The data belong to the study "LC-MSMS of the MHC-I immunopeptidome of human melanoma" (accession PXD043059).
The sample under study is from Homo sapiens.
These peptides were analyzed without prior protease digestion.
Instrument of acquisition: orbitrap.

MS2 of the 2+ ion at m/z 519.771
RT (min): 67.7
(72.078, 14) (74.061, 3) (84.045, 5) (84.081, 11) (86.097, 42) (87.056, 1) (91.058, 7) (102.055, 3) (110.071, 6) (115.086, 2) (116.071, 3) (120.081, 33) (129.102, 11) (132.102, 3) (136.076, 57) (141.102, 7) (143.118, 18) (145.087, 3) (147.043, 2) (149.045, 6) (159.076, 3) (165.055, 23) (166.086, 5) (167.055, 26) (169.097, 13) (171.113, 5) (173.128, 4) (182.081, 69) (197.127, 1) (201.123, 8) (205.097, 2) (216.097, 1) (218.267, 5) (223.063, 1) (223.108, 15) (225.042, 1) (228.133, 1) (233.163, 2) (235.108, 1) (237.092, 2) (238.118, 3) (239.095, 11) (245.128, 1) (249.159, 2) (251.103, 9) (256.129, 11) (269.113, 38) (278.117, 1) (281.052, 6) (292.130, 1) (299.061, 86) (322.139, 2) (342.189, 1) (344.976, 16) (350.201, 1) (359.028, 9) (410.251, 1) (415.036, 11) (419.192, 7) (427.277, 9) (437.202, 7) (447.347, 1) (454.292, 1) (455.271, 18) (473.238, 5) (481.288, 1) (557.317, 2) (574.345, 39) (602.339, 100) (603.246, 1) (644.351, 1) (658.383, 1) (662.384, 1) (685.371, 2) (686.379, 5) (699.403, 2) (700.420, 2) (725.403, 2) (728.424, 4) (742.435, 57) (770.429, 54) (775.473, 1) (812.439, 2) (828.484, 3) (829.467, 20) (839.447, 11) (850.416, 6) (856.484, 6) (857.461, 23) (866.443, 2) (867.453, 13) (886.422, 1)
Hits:
- RQGIFPASY [almost certain, 99%]
Modifications: none
Elemental formula: C48H71N13O13
Theoretical neutral mass: 1037.5294 Da
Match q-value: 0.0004
Organism: Homo sapiens
Order taken from the database: R1-G3
Identified fragments: 84.045 is imm(Q-NH3) | 86.097 is imm(L/I) | 120.081 is imm(F) | 136.076 is imm(Y) | 141.102 is int PA-CO | 143.118 is int GI-CO | 159.076 is int AS | 169.097 is int PA | 171.113 is int GI | 182.081 is y1 | 238.118 is int PAS-H2O | 245.128 is int FP | 251.103 is y2-H2O | 256.129 is int PAS | 269.113 is y2 | 322.139 is y3-H2O | 342.189 is b3 | 350.201 is b6(2+) | 419.192 is y4-H2O | 427.277 is a4 | 437.202 is y4 | 455.271 is b4 | 574.345 is a5 | 602.339 is b5 | 742.435 is a7 | 770.429 is b7 | 829.467 is a8 | 839.447 is b8-H2O | 857.461 is b8